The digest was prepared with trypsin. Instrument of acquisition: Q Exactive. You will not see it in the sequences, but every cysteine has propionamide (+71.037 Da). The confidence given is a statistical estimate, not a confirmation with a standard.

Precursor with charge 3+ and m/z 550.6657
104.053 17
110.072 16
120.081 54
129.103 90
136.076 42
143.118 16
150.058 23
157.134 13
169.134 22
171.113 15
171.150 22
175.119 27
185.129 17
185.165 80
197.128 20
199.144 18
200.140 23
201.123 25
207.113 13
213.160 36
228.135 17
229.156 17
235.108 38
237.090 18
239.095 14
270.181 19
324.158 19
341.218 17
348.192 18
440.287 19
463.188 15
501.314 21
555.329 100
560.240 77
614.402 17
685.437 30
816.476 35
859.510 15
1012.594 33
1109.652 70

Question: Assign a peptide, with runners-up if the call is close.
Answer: VLEAKPPVMALNIVR, probability 99%

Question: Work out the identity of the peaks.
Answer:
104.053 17 M immonium
110.072 16 ?
120.081 54 ?
129.103 90 ?
136.076 42 ?
143.118 16 ?
150.058 23 ?
157.134 13 ?
169.134 22 ?
171.113 15 ?
171.150 22 ?
175.119 27 y1
185.129 17 ?
185.165 80 a2
197.128 20 ?
199.144 18 ?
200.140 23 ?
201.123 25 ?
207.113 13 ?
213.160 36 b2
228.135 17 ?
229.156 17 ?
235.108 38 ?
237.090 18 ?
239.095 14 ?
270.181 19 ?
324.158 19 ?
341.218 17 int(LNI)
348.192 18 ?
440.287 19 int(LNIV)
463.188 15 ?
501.314 21 y4
555.329 100 y10(2+)
560.240 77 ?
614.402 17 y5
685.437 30 y6
816.476 35 y7
859.510 15 ?
1012.594 33 y9
1109.652 70 y10

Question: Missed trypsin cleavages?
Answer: None.